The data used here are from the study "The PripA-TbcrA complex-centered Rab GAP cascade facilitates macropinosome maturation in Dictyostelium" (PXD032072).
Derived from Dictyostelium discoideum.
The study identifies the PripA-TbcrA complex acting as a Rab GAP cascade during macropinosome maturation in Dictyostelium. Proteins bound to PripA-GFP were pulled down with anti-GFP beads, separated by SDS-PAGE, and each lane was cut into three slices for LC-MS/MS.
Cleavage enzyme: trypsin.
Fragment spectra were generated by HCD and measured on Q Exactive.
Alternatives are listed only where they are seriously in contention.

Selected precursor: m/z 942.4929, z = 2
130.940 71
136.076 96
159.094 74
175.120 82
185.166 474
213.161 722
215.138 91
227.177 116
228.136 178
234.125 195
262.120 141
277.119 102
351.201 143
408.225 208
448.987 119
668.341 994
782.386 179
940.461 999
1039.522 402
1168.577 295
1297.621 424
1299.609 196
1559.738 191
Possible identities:
* VLINFEEVGTNPYGGFK (prob. 0.99)
Error: +13.1 ppm; Matched intensity: 87%; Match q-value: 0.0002; Protein's organism: Dictyostelium discoideum; Stretches of unproven order: V1-L2, I3-F5, G9-T10, P12-Y13, G15-K17
Peak labels:
ion	m/z
imm(Y)	136.076
a2	185.166
b2	213.161
LI internal	227.177
IN internal	228.136
NF-CO internal	234.125
NF internal	262.120
FE internal	277.119
y3	351.201
y4	408.225
y6	668.341
y7	782.386
y9	940.461
y10	1039.522
y11	1168.577
y12	1297.621